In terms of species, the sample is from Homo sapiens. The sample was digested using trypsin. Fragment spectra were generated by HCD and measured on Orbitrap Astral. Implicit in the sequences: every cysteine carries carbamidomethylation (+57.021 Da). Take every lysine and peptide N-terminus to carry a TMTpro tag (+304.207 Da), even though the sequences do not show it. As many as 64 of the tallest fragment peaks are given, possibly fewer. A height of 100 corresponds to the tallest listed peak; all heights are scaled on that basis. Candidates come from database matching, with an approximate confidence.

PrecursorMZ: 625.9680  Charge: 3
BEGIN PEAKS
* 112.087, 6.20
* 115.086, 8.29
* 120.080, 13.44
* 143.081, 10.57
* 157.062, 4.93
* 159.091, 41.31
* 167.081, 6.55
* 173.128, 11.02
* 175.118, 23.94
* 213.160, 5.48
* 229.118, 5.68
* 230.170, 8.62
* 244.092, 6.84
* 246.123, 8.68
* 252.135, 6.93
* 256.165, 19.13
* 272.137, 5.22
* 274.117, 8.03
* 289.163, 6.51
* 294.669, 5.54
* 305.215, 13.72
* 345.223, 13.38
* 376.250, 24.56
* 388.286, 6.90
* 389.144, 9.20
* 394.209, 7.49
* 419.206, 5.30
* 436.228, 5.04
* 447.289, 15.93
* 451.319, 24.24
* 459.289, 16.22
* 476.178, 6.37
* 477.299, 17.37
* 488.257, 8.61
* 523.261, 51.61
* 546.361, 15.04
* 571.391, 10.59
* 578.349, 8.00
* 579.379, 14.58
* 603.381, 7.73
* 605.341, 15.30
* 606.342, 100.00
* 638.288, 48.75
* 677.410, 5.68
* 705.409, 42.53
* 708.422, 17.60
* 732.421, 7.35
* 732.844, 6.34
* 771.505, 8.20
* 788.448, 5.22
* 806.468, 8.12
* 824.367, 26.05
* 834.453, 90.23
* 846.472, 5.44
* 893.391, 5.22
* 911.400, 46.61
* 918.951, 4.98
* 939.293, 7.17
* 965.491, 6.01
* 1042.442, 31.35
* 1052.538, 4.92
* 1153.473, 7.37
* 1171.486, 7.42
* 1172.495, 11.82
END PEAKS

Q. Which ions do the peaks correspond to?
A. 175.118 is y_1+ +R | 289.163 is y_2+ +N | 436.228 is y_3+ +F | 523.261 is y_4+ +S | 638.288 is y_5+ +D | 824.367 is y_6+ +W | 911.400 is y_7+ +S | 1042.442 is y_8+ +M | 1171.486 is y_9+ +E | 376.250 is b_1+ +A | 477.299 is b_2+ +T | 606.342 is b_3+ +E | 705.409 is b_4+ +V | 834.453 is b_5+ +E | 965.491 is b_6+ +M | 272.137 is y_2-NH3+ | 419.206 is y_3-NH3+ | 893.391 is y_7-H2O+ | 1153.473 is y_9-H2O+ | 459.289 is b_2-H2O+ | 578.349 is a_3+ | 677.410 is a_4+ | 229.118 is int. EV | 246.123 is int. SW-CO | 274.117 is int. SW | 389.144 is int. SWD | 476.178 is int. SWDS | 112.087 is R-NH3 immonium | 120.080 is F immonium | 159.091 is W immonium | 305.215 is whole tag

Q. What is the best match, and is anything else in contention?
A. ATEVEMSWDSFNR
Confidence: firm
Competing matches: none

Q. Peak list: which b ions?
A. b1, b2, b3, b4, b5 and b6.

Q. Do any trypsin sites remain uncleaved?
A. Count: 0.